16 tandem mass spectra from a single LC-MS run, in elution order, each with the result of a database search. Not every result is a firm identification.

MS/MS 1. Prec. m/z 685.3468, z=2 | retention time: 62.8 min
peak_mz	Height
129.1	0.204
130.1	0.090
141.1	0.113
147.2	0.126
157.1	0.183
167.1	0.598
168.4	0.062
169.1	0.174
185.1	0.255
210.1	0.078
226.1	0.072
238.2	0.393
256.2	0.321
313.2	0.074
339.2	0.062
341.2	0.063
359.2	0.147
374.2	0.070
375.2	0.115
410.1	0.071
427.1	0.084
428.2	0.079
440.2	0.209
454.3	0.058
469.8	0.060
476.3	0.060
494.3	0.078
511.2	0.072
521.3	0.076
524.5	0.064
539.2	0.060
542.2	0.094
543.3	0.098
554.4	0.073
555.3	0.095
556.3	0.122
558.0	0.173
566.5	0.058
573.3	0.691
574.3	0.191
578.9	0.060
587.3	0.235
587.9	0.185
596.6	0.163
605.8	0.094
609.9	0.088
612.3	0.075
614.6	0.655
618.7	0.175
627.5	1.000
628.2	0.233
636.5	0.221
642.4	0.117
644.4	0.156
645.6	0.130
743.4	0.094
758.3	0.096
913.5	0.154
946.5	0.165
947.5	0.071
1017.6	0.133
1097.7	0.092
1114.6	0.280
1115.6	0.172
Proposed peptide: RLSSVVTTS(ph)PDK (80%); RLSSVVTT(ph)SPDK (15%)
Positional isomers that this scan does not fully resolve.
What each peak is, assuming the first: 129.1 a1 or y1-18 | 147.2 y1 | 339.2 b3-18 | 341.2 y3-18 | 359.2 y3 | 427.1 b4-17 | 543.3 b5 | 612.3 b11^2 | 627.5 y5 | 636.5 prec-98^2 | 642.4 b6 | 743.4 b7 | 913.5 b9-98

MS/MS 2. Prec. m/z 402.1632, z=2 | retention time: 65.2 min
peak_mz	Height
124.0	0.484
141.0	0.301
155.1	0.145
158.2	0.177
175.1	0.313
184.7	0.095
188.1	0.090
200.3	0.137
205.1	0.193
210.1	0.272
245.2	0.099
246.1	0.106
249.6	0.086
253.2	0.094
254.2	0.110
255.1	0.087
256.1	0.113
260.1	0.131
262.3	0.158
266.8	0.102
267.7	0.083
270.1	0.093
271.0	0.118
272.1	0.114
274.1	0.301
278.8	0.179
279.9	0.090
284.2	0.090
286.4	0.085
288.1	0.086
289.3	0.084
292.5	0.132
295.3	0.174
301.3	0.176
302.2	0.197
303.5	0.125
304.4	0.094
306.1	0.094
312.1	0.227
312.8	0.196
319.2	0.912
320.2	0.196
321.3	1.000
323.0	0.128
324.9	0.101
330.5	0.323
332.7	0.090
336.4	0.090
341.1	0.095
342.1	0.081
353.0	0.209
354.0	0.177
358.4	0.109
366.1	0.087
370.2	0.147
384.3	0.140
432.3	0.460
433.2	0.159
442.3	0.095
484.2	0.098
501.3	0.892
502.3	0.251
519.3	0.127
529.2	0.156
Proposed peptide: GM(ox)S(ph)LGSR (99%)
What each peak is: 158.2 y1-17 | 175.1 y1 | 205.1 b2 | 245.2 y2-17 | 262.3 y2 | 274.1 b3-98 | 302.2 y3-17 | 319.2 y3 | 432.3 y4 | 433.2 y4 M+1 | 501.3 y5-98 | 502.3 y5-98 M+1

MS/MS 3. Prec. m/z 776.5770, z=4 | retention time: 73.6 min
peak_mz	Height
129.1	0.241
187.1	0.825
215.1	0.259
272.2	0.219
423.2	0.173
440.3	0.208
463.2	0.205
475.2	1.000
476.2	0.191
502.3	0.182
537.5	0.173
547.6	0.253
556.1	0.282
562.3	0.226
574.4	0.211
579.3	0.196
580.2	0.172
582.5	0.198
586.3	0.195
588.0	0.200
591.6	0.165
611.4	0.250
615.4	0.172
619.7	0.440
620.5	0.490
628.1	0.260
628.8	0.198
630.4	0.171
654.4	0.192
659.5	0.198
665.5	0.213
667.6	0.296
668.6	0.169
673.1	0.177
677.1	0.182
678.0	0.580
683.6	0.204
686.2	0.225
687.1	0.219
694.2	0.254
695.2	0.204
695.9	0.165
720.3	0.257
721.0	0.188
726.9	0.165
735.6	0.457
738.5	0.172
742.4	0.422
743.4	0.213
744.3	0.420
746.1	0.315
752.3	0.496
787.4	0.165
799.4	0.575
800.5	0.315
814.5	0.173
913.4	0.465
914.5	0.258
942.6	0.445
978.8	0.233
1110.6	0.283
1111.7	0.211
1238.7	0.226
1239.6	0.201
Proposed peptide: ESVHNHS(ph)DGDDVDIPM(ox)DDSPVNEEARK (55%); ES(ph)VHNHSDGDDVDIPM(ox)DDSPVNEEARK (35%)
Positional isomers that this scan does not fully resolve.
What each peak is, assuming the first: 129.1 y1-18 | 423.2 y7^2 | 630.4 y11^2 | 744.3 b13^2 | 746.1 y6 | 752.3 prec-98^4 | 942.6 y8

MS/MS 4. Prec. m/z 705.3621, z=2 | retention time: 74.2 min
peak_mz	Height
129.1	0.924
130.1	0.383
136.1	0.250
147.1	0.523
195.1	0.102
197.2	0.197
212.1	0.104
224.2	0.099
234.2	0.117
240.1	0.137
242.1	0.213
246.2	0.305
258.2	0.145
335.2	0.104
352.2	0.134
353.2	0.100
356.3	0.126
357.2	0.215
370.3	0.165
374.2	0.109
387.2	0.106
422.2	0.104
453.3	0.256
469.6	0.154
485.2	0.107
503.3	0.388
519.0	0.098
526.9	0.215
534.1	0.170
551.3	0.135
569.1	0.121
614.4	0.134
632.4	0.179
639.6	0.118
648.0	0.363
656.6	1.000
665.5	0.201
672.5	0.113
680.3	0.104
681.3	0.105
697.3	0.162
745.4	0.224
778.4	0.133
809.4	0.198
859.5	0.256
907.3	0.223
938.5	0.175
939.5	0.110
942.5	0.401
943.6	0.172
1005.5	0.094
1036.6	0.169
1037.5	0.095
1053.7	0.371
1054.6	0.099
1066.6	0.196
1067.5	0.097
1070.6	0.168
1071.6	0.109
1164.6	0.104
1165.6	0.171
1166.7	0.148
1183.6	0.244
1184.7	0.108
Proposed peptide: KLQT(ph)NLEEQVK (99%)
What each peak is: 129.1 y1-18 | 147.1 y1 | 224.2 b2-18 | 242.1 b2 | 246.2 y2 | 352.2 b3-18 | 356.3 y3-18 | 357.2 y3-17 | 370.3 b3 | 374.2 y3 | 453.3 b4-98 | 503.3 y4 | 551.3 b4 | 632.4 y5 | 656.6 prec-98^2 | 745.4 y6 | 778.4 b6 | 809.4 b7-98 | 859.5 y7 | 907.3 b7 | 938.5 b8-98 | 939.5 b8-98 M+1 | 942.5 y8-98 | 943.6 y8-98 M+1 | 1036.6 b8 | 1037.5 b8 M+1 | 1066.6 b9-98 | 1067.5 b9-98 M+1 | 1070.6 y9-98 | 1071.6 y9-98 M+1 | 1164.6 b9 | 1165.6 b10-98 | 1166.7 b10-98 M+1 | 1183.6 y10-98 | 1184.7 y10-98 M+1

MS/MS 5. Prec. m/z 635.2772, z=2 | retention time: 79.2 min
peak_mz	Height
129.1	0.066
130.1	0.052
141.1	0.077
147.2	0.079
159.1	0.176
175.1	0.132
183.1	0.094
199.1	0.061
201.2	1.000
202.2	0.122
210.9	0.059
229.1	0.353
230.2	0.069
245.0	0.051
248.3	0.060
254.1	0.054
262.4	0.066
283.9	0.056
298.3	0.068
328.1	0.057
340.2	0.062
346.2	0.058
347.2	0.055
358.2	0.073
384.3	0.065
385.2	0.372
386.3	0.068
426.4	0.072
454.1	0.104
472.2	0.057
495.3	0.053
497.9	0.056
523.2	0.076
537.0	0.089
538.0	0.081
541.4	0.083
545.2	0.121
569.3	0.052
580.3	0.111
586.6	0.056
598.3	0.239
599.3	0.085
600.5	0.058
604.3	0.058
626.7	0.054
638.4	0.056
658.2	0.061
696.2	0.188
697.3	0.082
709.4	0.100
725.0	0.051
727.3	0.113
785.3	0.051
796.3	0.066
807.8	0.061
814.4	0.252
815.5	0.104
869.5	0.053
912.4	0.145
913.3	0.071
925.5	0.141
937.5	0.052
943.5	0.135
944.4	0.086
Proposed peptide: DLESEGSS(ph)PIR (85%); DLESEGS(ph)SPIR (15%)
Positional isomers that this scan does not fully resolve.
What each peak is, assuming the first: 175.1 y1 | 201.2 a2 | 229.1 b2 | 340.2 b3-18 | 358.2 b3 | 385.2 y3 | 386.3 y3 M+1 | 454.1 y4-98 | 472.2 y9-98^2 | 541.4 y5-98 | 598.3 y6-98 | 599.3 y6-98 M+1 | 696.2 y6 | 697.3 y6 M+1 | 727.3 y7-98 | 814.4 y8-98 | 815.5 y8-98 M+1 | 912.4 y8 | 913.3 y8 M+1 | 943.5 y9-98 | 944.4 y9-98 M+1

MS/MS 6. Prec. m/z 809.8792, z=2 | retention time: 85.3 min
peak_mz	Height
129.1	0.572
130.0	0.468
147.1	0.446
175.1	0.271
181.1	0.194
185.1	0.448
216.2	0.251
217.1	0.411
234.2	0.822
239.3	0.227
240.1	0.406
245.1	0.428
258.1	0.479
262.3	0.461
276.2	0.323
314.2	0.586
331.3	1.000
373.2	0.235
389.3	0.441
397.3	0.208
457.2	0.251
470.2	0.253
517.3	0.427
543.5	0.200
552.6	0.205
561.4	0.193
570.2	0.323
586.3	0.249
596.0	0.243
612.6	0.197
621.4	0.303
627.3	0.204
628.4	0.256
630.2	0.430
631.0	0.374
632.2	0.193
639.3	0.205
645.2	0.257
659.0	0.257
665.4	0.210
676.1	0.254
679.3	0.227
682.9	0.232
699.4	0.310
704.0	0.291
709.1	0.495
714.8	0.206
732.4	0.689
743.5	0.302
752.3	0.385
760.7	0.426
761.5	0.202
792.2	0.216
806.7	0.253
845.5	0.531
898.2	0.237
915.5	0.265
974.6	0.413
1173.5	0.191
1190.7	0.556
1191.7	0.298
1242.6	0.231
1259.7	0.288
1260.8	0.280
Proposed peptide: NFS(ph)SEELSQKLEK (98%)
What each peak is: 129.1 y1-18 | 147.1 y1 | 234.2 a2 | 245.1 b2-17 | 262.3 b2 | 276.2 y2 | 331.3 b3-98 | 389.3 y3 | 517.3 y4 | 543.5 y9-18^2 | 552.6 y9^2 | 596.0 y10^2 | 627.3 b5-18 | 628.4 y5-17 | 645.2 b5 | 679.3 y11^2 | 704.0 y12-98^2 | 732.4 y6 | 760.7 prec-98^2 | 845.5 y7 | 974.6 y8 | 1173.5 y10-17 | 1190.7 y10 | 1191.7 y10 M+1 | 1259.7 y11-98 | 1260.8 y11-98 M+1

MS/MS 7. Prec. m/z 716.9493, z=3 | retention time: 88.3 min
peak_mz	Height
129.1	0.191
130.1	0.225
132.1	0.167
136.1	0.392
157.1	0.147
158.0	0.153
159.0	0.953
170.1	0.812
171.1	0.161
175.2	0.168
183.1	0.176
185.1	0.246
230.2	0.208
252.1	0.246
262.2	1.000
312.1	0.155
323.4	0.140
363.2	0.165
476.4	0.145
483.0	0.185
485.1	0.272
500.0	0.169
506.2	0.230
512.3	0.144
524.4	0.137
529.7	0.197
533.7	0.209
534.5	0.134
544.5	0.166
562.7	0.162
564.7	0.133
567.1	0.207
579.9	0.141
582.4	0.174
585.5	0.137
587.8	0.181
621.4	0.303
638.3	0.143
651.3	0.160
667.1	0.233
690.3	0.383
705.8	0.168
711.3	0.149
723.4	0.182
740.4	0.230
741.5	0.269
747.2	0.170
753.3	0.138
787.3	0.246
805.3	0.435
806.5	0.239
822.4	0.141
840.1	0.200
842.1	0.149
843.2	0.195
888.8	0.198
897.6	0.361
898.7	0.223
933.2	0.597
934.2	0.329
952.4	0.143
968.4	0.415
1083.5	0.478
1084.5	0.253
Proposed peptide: WADRPNLDDYDS(ph)DEDSR (99%)
What each peak is: 136.1 imm(Y) | 157.1 y1-18 | 159.0 imm(W) | 175.2 y1 | 230.2 a2 | 262.2 y2 | 485.1 b8^2 or y8-98^2 | 506.2 y4 | 512.3 b4-17 | 621.4 y5 | 690.3 y6-98 | 711.3 prec-18^3 | 723.4 b6-17 | 740.4 b6 | 805.3 y7-98 | 806.5 y7-98 M+1 | 822.4 b13^2 | 840.1 y14-98^2 | 888.8 y14^2 | 897.6 y15-98^2 | 933.2 y16-98^2 | 968.4 b8 | 1083.5 b9 | 1084.5 b9 M+1

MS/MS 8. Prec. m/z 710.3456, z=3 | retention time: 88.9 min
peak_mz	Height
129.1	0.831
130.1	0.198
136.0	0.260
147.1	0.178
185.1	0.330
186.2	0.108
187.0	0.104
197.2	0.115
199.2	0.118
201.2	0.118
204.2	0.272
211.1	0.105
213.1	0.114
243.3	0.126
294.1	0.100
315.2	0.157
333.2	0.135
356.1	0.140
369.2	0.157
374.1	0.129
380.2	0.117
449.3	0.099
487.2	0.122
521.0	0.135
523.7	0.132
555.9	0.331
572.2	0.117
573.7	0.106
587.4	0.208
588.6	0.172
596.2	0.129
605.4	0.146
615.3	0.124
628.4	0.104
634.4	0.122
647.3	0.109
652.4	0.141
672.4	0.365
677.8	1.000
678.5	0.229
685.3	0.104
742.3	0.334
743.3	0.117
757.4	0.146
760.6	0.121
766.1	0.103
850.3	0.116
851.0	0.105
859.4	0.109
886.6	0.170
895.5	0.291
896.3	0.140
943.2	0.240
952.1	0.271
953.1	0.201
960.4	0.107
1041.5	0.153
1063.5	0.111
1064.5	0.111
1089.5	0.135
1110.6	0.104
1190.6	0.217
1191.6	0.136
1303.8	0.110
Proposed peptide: KLEEDILTESS(ph)RLSDEGK (70%); KLEEDILTES(ph)SRLSDEGK (25%)
Positional isomers that this scan does not fully resolve.
What each peak is, assuming the first: 129.1 y1-18 | 147.1 y1 | 204.2 y2 | 315.2 y3-18 | 333.2 y3 | 615.3 b5 | 652.4 y12-98^2 | 677.8 prec-98^3 | 895.5 y16-98^2 | 943.2 b17-98^2 | 952.1 y17-98^2 | 960.4 y9-98 | 1089.5 y10-98 | 1190.6 y11-98 | 1191.6 y11-98 M+1

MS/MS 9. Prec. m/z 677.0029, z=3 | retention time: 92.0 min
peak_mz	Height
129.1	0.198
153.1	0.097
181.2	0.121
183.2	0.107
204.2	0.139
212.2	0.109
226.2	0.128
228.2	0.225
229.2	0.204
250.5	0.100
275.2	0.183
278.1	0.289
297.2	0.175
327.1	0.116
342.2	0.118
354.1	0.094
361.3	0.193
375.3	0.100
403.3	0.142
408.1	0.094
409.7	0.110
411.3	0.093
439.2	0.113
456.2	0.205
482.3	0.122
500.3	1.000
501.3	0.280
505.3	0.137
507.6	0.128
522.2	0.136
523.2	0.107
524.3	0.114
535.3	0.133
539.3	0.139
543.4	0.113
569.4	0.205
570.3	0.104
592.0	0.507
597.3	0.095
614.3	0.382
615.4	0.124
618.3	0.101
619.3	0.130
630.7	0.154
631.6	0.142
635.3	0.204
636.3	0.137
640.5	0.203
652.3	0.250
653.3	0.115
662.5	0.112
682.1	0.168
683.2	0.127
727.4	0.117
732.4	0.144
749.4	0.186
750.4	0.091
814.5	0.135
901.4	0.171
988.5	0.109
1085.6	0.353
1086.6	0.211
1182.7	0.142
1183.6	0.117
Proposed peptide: INNNIT(ph)PPPSSSLNPGAAGK (99%)
What each peak is: 129.1 y1-18 | 204.2 y2 | 228.2 b2 | 275.2 y3 | 342.2 b3 | 403.3 y5 | 439.2 b4-17 | 456.2 b4 | 482.3 y6-18 | 500.3 y6 | 501.3 y6 M+1 | 543.4 y12^2 | 569.4 b5 | 570.3 b5 M+1 | 592.0 y13^2 | 597.3 y7-17 | 614.3 y7 | 615.4 y7 M+1 | 640.5 y14^2 | 682.1 y15-98^2 | 727.4 y8 | 749.4 b7-98 | 814.5 y9 | 901.4 y18^2 or y10 | 988.5 y11 | 1085.6 y12 | 1086.6 y12 M+1 | 1182.7 y13 | 1183.6 y13 M+1

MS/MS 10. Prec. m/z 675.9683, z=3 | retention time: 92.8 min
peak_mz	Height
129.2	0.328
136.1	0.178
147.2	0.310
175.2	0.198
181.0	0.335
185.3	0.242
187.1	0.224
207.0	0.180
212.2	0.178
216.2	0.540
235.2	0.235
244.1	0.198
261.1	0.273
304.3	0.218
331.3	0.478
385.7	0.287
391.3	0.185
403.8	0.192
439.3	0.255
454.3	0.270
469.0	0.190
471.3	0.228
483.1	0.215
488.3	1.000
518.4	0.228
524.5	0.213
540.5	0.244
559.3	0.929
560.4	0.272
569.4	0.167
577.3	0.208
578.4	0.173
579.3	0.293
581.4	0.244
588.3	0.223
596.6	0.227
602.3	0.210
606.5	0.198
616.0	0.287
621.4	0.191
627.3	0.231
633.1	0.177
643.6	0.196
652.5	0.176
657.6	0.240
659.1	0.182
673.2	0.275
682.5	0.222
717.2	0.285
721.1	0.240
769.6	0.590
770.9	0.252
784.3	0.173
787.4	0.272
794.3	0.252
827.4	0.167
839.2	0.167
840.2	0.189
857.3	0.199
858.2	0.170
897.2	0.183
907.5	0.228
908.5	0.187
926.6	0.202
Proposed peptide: SQDFFGPHSSS(ph)PIAPSER (70%); SQDFFGPHSS(ph)SPIAPSER (15%); SQDFFGPHS(ph)SSPIAPSER (15%)
Positional isomers that this scan does not fully resolve.
What each peak is, assuming the first: 175.2 y1 | 216.2 b2 | 304.3 y2 | 331.3 b3 | 391.3 y3 | 469.0 y8^2 | 471.3 y4-17 | 488.3 y4 | 559.3 y5 | 560.4 y5 M+1 | 643.6 prec-98^3 | 682.5 b6 | 721.1 b14-98^2 | 769.6 y7 | 926.6 b17^2

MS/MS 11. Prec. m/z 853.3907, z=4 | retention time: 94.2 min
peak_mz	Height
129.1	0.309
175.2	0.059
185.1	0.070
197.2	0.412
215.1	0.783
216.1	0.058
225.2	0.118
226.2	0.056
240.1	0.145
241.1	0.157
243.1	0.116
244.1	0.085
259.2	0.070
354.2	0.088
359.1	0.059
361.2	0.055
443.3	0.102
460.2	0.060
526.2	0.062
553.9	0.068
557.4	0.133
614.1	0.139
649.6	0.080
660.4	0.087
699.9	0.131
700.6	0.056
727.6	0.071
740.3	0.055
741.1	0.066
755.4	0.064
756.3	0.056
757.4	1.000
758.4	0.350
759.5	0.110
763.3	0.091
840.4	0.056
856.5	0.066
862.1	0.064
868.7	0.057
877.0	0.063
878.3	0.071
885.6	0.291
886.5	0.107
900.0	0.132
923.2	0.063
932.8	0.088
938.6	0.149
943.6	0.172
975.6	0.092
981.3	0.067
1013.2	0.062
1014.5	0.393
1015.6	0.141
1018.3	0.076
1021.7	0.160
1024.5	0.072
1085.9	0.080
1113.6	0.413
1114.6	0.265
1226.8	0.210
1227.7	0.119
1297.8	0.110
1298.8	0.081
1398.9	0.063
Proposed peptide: EIEEDNS(ph)DNDKGVDENETAIVEKPSLVGER (99%)
What each peak is: 175.2 y1 | 215.1 a2 | 225.2 b2-18 | 243.1 b2 | 354.2 b3-18 | 361.2 y3 | 443.3 y4-17 or y8^2 | 460.2 y4 | 557.4 y10^2 | 614.1 y11^2 | 649.6 y12^2 | 660.4 y6 | 699.9 y13^2 | 757.4 y7 | 758.4 y7 M+1 | 763.3 b13^2 | 885.6 y8 | 886.5 y8 M+1 | 932.8 y25^3 | 943.6 y17^2 | 1014.5 y9 | 1015.6 y9 M+1 | 1021.7 y19^2 | 1085.9 y20^2 | 1113.6 y10 | 1114.6 y10 M+1 | 1226.8 y11 | 1227.7 y11 M+1 | 1297.8 y12 | 1298.8 y12 M+1 | 1398.9 y13

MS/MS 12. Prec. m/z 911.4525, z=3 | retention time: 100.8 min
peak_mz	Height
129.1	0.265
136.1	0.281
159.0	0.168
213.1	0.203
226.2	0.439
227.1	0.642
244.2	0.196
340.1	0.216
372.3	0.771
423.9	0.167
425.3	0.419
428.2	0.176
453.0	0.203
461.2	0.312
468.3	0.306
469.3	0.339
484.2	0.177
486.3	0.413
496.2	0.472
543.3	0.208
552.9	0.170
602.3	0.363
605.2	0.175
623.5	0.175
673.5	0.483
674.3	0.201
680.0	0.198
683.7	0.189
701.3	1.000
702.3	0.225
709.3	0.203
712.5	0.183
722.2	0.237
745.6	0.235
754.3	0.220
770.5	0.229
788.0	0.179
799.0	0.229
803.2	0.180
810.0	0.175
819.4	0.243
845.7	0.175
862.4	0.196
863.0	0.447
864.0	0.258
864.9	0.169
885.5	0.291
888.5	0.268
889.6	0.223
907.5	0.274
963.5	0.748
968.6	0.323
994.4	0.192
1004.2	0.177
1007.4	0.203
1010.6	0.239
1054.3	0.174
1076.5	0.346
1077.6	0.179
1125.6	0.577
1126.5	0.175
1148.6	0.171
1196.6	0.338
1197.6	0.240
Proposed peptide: RTADGTVPPDDAPEYAIGSGYLNPQK (90%)
What each peak is: 129.1 a1 or y1-18 | 136.1 imm(Y) | 372.3 y3 | 468.3 y4-18 | 469.3 y4-17 | 486.3 y4 | 602.3 b6 | 701.3 b7 | 702.3 b7 M+1 | 819.4 y7 | 862.4 y16^2 | 885.5 b17^2 | 888.5 y8-18 | 963.5 y9 | 1010.6 b10 | 1076.5 y10 | 1077.6 y10 M+1 | 1125.6 b11 | 1126.5 b11 M+1 | 1196.6 b12 | 1197.6 b12 M+1

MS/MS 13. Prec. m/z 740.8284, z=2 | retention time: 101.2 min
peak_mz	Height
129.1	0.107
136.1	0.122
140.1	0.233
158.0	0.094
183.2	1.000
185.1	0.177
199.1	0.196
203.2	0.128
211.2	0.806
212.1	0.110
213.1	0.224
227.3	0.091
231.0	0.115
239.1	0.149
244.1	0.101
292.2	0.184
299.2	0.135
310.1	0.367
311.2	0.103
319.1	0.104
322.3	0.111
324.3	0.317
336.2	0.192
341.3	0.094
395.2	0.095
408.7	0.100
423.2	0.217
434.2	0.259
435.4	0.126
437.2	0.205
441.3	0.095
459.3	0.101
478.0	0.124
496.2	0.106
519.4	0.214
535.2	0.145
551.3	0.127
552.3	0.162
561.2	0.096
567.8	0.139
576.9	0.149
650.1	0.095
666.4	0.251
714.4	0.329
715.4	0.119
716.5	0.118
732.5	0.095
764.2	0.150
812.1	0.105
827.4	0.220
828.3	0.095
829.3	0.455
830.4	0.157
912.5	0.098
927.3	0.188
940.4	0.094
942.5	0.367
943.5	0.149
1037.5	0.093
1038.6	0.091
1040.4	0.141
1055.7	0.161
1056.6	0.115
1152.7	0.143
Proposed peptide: ETPLLYNDTHT(ph)P (98%)
What each peak is: 136.1 imm(Y) | 199.1 y2-98 | 213.1 b2-18 | 231.0 b2 | 310.1 b3-18 | 336.2 y3-98 | 423.2 b4-18 | 434.2 y3 | 437.2 y4-98 | 441.3 b4 | 535.2 y4 | 552.3 y5-98 | 650.1 y5 | 666.4 y6-98 | 764.2 y6 | 829.3 y7-98 | 830.4 y7-98 M+1 | 927.3 y7 | 942.5 y8-98 | 943.5 y8-98 M+1 | 1040.4 y8 | 1152.7 y10-98

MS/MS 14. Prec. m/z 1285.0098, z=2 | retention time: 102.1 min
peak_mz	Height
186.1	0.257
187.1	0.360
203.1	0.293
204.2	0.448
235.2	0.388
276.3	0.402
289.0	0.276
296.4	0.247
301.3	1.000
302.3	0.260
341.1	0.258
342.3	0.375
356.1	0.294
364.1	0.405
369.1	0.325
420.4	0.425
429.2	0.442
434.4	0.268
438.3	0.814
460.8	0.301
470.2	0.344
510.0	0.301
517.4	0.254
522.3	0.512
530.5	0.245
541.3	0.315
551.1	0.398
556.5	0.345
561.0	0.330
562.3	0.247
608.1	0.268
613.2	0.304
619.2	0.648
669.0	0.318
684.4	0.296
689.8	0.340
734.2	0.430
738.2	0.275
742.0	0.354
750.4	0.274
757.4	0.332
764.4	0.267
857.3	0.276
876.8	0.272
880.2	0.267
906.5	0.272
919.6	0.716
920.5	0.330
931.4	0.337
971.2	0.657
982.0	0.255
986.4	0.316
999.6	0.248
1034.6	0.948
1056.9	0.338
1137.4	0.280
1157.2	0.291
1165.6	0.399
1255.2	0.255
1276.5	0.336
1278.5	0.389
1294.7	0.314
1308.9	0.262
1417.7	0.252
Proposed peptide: DSS(ph)NSEDSEDEEMDGPTLLHPGK (45%); DSSNS(ph)EDSEDEEMDGPTLLHPGK (25%); DS(ph)SNSEDSEDEEMDGPTLLHPGK (10%); DSSNSEDS(ph)EDEEMDGPTLLHPGK (5%)
Positional isomers that this scan does not fully resolve.
What each peak is, assuming the first: 186.1 y2-18 or b2-17 | 203.1 b2 | 204.2 y2 | 301.3 y3 | 438.3 y4 | 919.6 y9 | 920.5 y9 M+1 | 1034.6 y10 | 1165.6 y11 | 1294.7 y12

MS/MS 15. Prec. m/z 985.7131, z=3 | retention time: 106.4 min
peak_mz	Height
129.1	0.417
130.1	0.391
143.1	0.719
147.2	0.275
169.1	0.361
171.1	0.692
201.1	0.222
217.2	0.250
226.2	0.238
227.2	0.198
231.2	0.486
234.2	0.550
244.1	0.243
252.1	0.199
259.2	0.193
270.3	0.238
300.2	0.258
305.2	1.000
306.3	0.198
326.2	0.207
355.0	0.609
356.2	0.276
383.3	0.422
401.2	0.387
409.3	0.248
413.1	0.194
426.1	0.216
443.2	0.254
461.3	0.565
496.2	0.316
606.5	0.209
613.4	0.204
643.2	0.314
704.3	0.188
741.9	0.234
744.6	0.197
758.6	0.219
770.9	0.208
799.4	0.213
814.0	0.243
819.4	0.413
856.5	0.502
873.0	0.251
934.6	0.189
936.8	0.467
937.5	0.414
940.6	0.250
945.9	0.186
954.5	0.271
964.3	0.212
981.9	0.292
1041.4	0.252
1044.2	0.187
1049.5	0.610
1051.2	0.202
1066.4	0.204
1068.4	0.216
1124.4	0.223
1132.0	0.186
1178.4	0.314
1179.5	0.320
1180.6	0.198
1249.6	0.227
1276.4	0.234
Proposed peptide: GLETIDNGAES(ph)S(ph)ENEAEDDDNEGVASK (85%); GLET(ph)IDNGAES(ph)SENEAEDDDNEGVASK (5%)
Positional isomers that this scan does not fully resolve.
What each peak is, assuming the first: 129.1 y1-18 | 143.1 a2 | 147.2 y1 | 171.1 b2 | 217.2 y2-17 | 231.2 y5^2 | 234.2 y2 | 300.2 b3 | 305.2 y3 | 401.2 b4 | 461.3 y5 | 704.3 y7 | 819.4 y8 | 934.6 y9 | 1049.5 y10 | 1178.4 y11 | 1249.6 y12

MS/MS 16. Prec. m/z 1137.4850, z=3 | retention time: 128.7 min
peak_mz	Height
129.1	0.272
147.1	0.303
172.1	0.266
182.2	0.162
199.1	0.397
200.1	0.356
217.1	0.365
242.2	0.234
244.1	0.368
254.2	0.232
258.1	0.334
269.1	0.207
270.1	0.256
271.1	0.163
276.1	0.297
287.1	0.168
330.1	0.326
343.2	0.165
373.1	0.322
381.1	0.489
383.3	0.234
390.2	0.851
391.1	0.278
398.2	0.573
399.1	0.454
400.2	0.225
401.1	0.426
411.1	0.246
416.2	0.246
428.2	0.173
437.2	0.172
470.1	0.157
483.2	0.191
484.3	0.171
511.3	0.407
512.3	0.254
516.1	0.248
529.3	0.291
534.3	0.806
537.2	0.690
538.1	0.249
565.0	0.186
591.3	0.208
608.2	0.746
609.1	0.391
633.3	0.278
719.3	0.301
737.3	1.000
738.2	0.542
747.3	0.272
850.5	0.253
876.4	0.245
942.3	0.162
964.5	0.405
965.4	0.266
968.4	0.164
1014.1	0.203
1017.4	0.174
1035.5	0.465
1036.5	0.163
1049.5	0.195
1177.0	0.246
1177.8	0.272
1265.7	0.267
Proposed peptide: QASELPSS(ph)FDVNEGDGSESEETANIEAFNEK (40%); QASELPS(ph)SFDVNEGDGSESEETANIEAFNEK (20%); QASELPSSFDVNEGDGS(ph)ESEETANIEAFNEK (15%); QASELPSSFDVNEGDGSES(ph)EETANIEAFNEK (15%)
Positional isomers that this scan does not fully resolve.
What each peak is, assuming the first: 129.1 y1-18 | 147.1 y1 | 172.1 a2 | 182.2 b2-18 | 269.1 b3-18 or y4^2 | 270.1 b3-17 | 276.1 y2 | 287.1 b3 | 390.2 y3 | 391.1 y3 M+1 | 398.2 b4-18 | 416.2 b4 | 511.3 b5-18 | 529.3 b5 | 537.2 y4 | 538.1 y4 M+1 | 591.3 y5-17 | 608.2 y5 | 609.1 y5 M+1 | 633.3 y11^2 | 737.3 y6 | 738.2 y6 M+1 | 850.5 y7 | 964.5 y8 | 1035.5 y9 | 1036.5 y9 M+1 | 1265.7 y11

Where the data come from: The specimen is from Saccharomyces cerevisiae. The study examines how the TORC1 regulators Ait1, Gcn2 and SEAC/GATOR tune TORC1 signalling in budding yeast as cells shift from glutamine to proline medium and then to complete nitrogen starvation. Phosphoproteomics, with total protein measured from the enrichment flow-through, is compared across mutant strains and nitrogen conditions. Protease used: trypsin. The instrument in this experiment was Orbitrap Fusion Lumos. Fragment m/z values are accurate only to about 0.5.